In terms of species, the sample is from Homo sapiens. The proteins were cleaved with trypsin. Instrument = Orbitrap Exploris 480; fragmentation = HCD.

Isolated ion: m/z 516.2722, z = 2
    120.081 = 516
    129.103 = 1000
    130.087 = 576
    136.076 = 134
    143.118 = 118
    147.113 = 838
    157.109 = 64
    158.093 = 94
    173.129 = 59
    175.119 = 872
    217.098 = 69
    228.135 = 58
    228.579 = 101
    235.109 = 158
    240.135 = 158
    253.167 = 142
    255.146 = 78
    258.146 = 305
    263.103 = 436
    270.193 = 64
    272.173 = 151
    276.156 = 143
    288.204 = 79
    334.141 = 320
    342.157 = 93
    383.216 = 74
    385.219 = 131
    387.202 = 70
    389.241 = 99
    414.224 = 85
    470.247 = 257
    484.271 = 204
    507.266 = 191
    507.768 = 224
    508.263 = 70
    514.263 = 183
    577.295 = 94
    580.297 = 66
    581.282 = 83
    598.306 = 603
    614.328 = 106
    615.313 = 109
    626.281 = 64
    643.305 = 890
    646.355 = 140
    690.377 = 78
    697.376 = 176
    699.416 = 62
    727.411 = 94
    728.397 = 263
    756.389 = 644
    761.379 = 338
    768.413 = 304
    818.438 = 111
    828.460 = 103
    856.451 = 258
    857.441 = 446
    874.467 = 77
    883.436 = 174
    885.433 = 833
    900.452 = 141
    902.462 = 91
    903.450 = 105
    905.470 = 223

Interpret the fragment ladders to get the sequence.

The neutral mass calculated from the precursor m/z 516.2722 and charge 2+ is 1030.530 Da.

From a start of water plus a proton (19.018), the y ions read from the C-terminal end:
y1 147.113: +128.095 = K
y2 276.156: +129.043 = E
y3 389.241: +113.085 = L/I
Between the last y ion and the whole peptide (MH+): 642.30 = a gap that this step does not resolve

b ions: N-terminus first, starting mass one proton (1.007):
b? 385.219: +384.212 = a gap that this step does not resolve
b? 514.263: +129.044 = E
b? 643.305: +129.042 = E
b? 756.389: +113.084 = L/I
b? 885.433: +129.044 = E
MH+ less water exceeds the last b ion by 128.09, corresponding to K

Result: [384.212 Da]EELEK, incomplete where a mass is shown. Leu and Ile weigh the same, so both are written L.

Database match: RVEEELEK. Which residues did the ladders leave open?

The gap of 384.212 is RVE, calculated 384.212.
Whole peptide: calculated 1030.529 Da, measured 1030.530.

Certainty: confident
Interpreted peaks:
y1-H2O	129.103
y1-NH3	130.087
y1	147.113
y2-H2O	258.146
y2	276.156
b3	385.219
y3	389.241
p-H2O^2	507.266
p-H2O^2 isotope	507.768
b4	514.263
a5	615.313
b5-NH3	626.281
b5	643.305
a6	728.397
b6	756.389
a7	857.441
b7	885.433